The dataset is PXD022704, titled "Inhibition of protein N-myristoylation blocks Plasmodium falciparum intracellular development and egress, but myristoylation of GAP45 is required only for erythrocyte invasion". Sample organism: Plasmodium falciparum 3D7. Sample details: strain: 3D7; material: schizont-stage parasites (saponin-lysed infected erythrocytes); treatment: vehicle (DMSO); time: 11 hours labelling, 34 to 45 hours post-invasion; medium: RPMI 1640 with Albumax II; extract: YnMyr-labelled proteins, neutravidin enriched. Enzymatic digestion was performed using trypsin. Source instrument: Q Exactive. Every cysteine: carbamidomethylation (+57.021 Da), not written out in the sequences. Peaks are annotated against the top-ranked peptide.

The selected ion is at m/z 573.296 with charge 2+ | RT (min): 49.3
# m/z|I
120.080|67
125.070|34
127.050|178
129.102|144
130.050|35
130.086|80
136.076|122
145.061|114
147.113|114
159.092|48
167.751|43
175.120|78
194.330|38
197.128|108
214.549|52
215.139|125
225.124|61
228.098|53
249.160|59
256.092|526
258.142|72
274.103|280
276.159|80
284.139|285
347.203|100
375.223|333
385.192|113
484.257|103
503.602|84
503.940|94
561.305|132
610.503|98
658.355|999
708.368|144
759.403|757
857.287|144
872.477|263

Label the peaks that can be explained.
y1+ +K = 147.113; y2+ +E = 276.159; y3+ +V = 375.223; y4+ +W = 561.305; y5+ +P = 658.355; y6+ +T = 759.403; b2+ +GS = 145.061; b3+ +E = 274.103; y1-H2O+ = 129.102; y1-NH3+ = 130.086; y2-H2O+ = 258.142; b2-H2O+ = 127.050; b3-H2O+ = 256.092; LT-H2O internal = 197.128; LT internal = 215.139; PW internal = 284.139; TPWV internal = 484.257; imm(W) = 159.092

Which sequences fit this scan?
GSELTPWVEK
Estimated confidence: 0.99
Competing matches: nothing close